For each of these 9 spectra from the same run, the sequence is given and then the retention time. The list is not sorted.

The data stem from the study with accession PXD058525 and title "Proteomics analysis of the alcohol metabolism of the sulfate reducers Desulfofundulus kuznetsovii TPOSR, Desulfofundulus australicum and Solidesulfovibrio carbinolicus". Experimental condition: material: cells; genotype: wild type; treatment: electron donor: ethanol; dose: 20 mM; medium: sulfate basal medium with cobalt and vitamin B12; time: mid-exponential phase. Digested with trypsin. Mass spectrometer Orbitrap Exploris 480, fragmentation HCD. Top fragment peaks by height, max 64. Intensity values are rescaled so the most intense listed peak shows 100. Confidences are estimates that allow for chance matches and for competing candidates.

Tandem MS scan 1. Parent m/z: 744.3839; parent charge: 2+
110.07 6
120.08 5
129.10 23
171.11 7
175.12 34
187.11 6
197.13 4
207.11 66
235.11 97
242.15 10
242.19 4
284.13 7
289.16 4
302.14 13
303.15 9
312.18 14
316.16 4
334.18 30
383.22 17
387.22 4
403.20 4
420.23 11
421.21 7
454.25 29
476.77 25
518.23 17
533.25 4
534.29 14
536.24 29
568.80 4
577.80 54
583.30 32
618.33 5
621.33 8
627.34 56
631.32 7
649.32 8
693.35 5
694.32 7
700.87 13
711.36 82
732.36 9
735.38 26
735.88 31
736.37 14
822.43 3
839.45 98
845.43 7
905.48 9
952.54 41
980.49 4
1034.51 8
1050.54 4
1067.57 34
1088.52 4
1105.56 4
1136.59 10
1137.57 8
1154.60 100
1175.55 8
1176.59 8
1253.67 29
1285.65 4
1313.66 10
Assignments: y1 +R at 175.12, y2 +H at 312.18, y3 +A at 383.22, y4 +A at 454.25, y5 +E at 583.30, y6 +Q at 711.36, y7 +K at 839.45, y7^2 at 420.23, y8 +I at 952.54, y8^2 at 476.77, y9 +D at 1067.57, y9^2 at 534.29, y10 +S at 1154.60, y10^2 at 577.80, y11 +V at 1253.67, y11^2 at 627.34, y12^2 +F at 700.87, b2 +SF at 235.11, b3 +V at 334.18, b4 +S at 421.21, b5 +D at 536.24, b6 +I at 649.32, b8 +KQ at 905.48, b10 +EA at 1105.56, b11 +A at 1176.59, b12 +H at 1313.66, y6-18 at 693.35, y6-17 at 694.32, y7-17 at 822.43, y9-17 at 1050.54, y10-18 at 1136.59, y10-17 at 1137.57, y10-18^2 at 568.80, y11-18^2 at 618.33, b4-18 at 403.20, b5-18 at 518.23, b6-18 at 631.32, a2 at 207.11, precursor-18^2 at 735.38, precursor-17^2 at 735.88, internal VS at 187.11, internal IK at 242.19, internal VSD-18 at 284.13, internal VSD at 302.14, H immonium at 110.07, F immonium at 120.08
Proposed sequence: SFVSDIKQEAAHR
Probability correct: 0.90
Elution time: 36.6 minutes

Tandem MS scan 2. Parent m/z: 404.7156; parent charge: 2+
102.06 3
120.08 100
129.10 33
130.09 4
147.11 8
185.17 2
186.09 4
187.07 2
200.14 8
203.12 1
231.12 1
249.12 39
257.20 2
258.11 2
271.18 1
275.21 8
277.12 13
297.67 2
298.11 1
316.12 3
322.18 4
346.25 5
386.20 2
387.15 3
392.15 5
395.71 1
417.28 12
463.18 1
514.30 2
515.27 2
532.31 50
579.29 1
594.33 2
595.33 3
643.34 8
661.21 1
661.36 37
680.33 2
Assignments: y1 +K at 147.11, y2 +K at 275.21, y3 +A at 346.25, y4 +A at 417.28, y5 +D at 532.31, y6 +E at 661.36, b2 +FE at 277.12, b3 +D at 392.15, b4 +A at 463.18, y1-18 at 129.10, y1-17 at 130.09, y2-18 at 257.20, y5-18 at 514.30, y6-18 at 643.34, y6-18^2 at 322.18, a2 at 249.12, precursor-18^2 at 395.71, internal DA at 187.07, internal AK at 200.14, internal DAA at 258.11, internal AAK at 271.18, internal EDA-18 at 298.11, internal EDA at 316.12, internal DAAK at 386.20, E immonium at 102.06, F immonium at 120.08
Proposed sequence: FEDAAKK
Probability correct: 0.99
Elution time: 6.3 minutes

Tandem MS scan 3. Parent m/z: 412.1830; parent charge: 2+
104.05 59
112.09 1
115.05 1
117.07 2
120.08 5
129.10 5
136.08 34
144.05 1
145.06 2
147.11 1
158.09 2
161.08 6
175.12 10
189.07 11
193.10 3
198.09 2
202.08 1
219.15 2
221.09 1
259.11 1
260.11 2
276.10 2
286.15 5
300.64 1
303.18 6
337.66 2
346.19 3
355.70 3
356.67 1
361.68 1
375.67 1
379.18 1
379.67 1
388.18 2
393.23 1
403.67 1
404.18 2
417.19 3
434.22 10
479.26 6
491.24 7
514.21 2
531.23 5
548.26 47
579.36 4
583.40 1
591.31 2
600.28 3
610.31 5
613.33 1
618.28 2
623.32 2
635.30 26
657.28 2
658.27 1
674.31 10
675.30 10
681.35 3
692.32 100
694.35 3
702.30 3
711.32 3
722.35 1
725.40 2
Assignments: y1 +R at 175.12, y2 +Q at 303.18, y3 +M at 434.22, y4 +N at 548.26, y5 +S at 635.30, y6 +G at 692.32, b2 +MG at 189.07, b3 +S at 276.10, y1-17 at 158.09, y2-17 at 286.15, y3-17 at 417.19, y4-17 at 531.23, y5-17 at 618.28, y6-18 at 674.31, y6-17 at 675.30, y6-18^2 at 337.66, a2 at 161.08, precursor-17^2 at 403.67, internal GS-28 at 117.07, internal GS at 145.06, internal SN at 202.08, internal GSN at 259.11, internal MQ at 260.11, M immonium at 104.05, R-17 immonium at 112.09
Proposed sequence: MGSNMQR
Probability correct: 0.99
Elution time: 13.0 minutes

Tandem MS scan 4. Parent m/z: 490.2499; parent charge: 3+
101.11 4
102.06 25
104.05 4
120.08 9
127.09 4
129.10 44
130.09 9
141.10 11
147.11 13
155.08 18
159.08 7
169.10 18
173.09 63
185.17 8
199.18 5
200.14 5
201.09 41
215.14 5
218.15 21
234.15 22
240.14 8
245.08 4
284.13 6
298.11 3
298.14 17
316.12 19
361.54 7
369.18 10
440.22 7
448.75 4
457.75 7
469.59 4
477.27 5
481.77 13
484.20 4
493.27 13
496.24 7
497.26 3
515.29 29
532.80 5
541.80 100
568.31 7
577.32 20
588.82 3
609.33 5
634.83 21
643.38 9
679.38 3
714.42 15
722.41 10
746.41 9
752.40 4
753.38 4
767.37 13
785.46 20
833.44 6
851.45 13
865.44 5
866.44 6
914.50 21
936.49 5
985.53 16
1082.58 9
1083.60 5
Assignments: y1 +K at 147.11, y2 +A at 218.15, y5 +PAE at 515.29, y6 +K at 643.38, y7 +A at 714.42, y8 +A at 785.46, y9 +E at 914.50, y9^2 at 457.75, y10 +A at 985.53, y10^2 at 493.27, y11 +P at 1082.58, y11^2 at 541.80, y12^2 +A at 577.32, y13^2 +D at 634.83, b2 +AE at 201.09, b3 +D at 316.12, b5 +AP at 484.20, y1-18 at 129.10, y1-17 at 130.09, y2-18 at 200.14, y9-18^2 at 448.75, y11-18^2 at 532.80, y12-18^2 at 568.31, b3-18 at 298.11, a2 at 173.09, internal AP-28 at 141.10, internal AP at 169.10, internal APA at 240.14, internal ED at 245.08, internal DAP at 284.13, internal PAE at 298.14, internal APAE at 369.18, internal PAEAA at 440.22, K immonium at 101.11, E immonium at 102.06
Proposed sequence: AEDAPAEAAKPAEAK
Probability correct: 0.99
Elution time: 14.8 minutes

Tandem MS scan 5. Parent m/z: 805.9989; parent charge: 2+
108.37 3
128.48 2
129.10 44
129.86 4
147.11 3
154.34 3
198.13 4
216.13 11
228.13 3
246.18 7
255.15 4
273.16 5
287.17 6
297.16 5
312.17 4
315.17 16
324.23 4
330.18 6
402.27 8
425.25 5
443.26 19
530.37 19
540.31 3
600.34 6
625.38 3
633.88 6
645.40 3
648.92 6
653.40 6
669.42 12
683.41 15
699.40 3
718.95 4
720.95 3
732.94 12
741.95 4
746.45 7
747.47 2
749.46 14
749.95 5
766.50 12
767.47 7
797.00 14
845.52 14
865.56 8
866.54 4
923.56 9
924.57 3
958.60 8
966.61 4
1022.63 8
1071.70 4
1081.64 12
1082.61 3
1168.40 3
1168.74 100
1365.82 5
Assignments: y1 +K at 147.11, y2 +V at 246.18, y4 +GV at 402.27, y5 +K at 530.37, y6 +D at 645.40, y7 +T at 746.45, y8 +V at 845.52, y9 +I at 958.60, y10 +L at 1071.70, y11 +P at 1168.74, y12^2 +K at 648.92, y14^2 +GS at 720.95, y15^2 +G at 749.46, b3 +LGG at 228.13, b4 +S at 315.17, b5 +K at 443.26, b6 +P at 540.31, b7 +L at 653.40, b8 +I at 766.50, b9 +V at 865.56, b10 +T at 966.61, b11 +D at 1081.64, b13^2 +KG at 633.88, b14 +V at 1365.82, b14^2 at 683.41, b15^2 +V at 732.94, y1-18 at 129.10, b4-18 at 297.16, b5-18 at 425.25, a4 at 287.17, precursor-18^2 at 797.00, internal SK-18 at 198.13, internal SK at 216.13, internal GSK-18 at 255.15, internal GSK at 273.16, internal PLI at 324.23, internal GGSK at 330.18
Proposed sequence: LGGSKPLIVTDKGVVK
Probability correct: 0.99
Elution time: 16.1 minutes

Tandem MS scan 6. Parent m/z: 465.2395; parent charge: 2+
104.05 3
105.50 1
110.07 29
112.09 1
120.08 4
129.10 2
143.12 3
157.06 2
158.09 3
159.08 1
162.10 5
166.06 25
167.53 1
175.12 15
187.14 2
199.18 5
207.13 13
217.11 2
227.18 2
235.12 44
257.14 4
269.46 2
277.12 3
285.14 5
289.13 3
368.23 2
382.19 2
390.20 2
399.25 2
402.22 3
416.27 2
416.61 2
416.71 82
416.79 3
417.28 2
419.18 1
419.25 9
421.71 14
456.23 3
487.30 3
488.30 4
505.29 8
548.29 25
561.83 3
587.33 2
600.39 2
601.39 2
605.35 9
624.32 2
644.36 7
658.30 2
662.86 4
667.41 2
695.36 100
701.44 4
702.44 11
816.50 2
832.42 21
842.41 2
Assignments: y1 +R at 175.12, y3 +LM at 419.25, y4 +E at 548.29, y5 +F at 695.36, y6 +H at 832.42, y6^2 at 416.71, b2 +PH at 235.12, b3 +F at 382.19, y1-17 at 158.09, y2-17 at 289.13, y3-17 at 402.22, b2-18 at 217.11, a2 at 207.13, precursor-18^2 at 456.23, internal HF-28 at 257.14, internal FE at 277.12, internal HF at 285.14, internal FEL at 390.20, M immonium at 104.05, H immonium at 110.07, R-17 immonium at 112.09, F immonium at 120.08
Proposed sequence: PHFELMR
Probability correct: 0.99
Elution time: 29.6 minutes

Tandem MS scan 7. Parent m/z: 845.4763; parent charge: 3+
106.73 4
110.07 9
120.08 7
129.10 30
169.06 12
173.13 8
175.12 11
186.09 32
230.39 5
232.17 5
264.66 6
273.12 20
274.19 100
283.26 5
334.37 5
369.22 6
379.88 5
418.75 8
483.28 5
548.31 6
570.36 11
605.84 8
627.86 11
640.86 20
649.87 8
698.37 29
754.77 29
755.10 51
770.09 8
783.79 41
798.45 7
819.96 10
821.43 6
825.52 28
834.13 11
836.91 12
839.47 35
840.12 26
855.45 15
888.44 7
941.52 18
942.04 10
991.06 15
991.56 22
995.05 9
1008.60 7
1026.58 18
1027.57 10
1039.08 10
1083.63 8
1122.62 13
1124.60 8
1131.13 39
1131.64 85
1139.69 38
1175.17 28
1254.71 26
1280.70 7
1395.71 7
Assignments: y1 +R at 175.12, y2 +V at 274.19, y7 at 825.52, y10 +GEK at 1139.69, y11 +N(+0.98) at 1254.71, y11^2 at 627.86, y14^2 +RLD at 819.96, y16^2 +KD at 941.52, y17^2 +V at 991.06, y18^2 +A at 1026.58, y20^2 +PL at 1131.64, y20^3 at 754.77, y21^2 +S at 1175.17, b2 +GQ at 186.09, b3 +S at 273.12, b12 at 1280.70, b12^2 at 640.86, b13 +N(+0.98) at 1395.71, b13^2 at 698.37, b16^2 +GEK at 855.45, b21^2 at 1131.13, y20-18^2 at 1122.62, b2-17 at 169.06, precursor-18^3 at 839.47, y17^2 isotope at 991.56
Proposed sequence: GQSPLAVKDRLDN(+0.98)GEKPLLLDVR
Probability correct: 0.99
Elution time: 26.0 minutes

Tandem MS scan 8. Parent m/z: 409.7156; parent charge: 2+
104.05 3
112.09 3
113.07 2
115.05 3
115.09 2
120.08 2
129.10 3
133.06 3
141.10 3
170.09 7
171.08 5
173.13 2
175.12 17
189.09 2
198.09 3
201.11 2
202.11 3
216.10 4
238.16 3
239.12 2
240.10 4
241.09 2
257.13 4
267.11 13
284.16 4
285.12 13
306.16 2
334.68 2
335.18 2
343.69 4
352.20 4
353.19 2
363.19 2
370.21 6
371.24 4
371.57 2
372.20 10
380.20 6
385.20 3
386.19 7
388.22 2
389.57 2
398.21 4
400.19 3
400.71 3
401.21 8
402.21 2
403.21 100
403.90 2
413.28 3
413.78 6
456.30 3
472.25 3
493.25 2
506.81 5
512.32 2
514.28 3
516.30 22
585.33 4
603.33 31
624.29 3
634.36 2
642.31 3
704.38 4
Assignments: y1 +R at 175.12, y2 +M at 306.16, y3 +P at 403.21, y4 +I at 516.30, y5 +S at 603.33, y6 +T at 704.38, b2 +GG at 115.05, b3 +T at 216.10, y3-18 at 385.20, y3-17 at 386.19, y6-18^2 at 343.69, y7-18^2 at 372.20, b3-18 at 198.09, b4-18 at 285.12, b5-18 at 398.21, precursor-18^2 at 400.71, internal TS-18 at 171.08, internal TS at 189.09, M immonium at 104.05, R-17 immonium at 112.09
Proposed sequence: GGTSIPMR
Probability correct: 0.99
Elution time: 11.6 minutes

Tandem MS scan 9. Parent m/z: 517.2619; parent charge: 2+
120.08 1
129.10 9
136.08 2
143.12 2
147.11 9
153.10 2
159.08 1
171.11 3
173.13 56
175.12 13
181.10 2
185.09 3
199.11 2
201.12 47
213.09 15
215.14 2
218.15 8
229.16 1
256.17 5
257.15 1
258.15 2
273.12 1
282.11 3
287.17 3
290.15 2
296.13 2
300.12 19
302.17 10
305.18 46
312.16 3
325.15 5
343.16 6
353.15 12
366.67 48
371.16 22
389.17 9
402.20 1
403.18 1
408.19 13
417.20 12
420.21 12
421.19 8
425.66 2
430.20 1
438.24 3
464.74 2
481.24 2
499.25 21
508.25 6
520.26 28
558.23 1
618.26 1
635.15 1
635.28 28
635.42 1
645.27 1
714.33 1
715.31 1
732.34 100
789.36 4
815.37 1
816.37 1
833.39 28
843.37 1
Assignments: y1 +R at 175.12, y2 +D at 290.15, y3 +M at 421.19, y4 +V at 520.26, y5 +D at 635.28, y6 +P at 732.34, y6^2 at 366.67, y7 +T at 833.39, y7^2 at 417.20, b2 +SL at 201.12, b3 +T at 302.17, y2-17 at 273.12, y3-18 at 403.18, y6-18 at 714.33, y6-17 at 715.31, y7-18 at 815.37, y7-18^2 at 408.19, y8-18^2 at 464.74, a2 at 173.13, precursor-18^2 at 508.25, internal TP-28 at 171.11, internal TP-18 at 181.10, internal PD-28 at 185.09, internal TP at 199.11, internal PD at 213.09, internal LT at 215.14, internal PDV at 312.16, internal PDVMD at 558.23
Proposed sequence: SLTPDVMDR
Probability correct: 0.90
Elution time: 19.9 minutes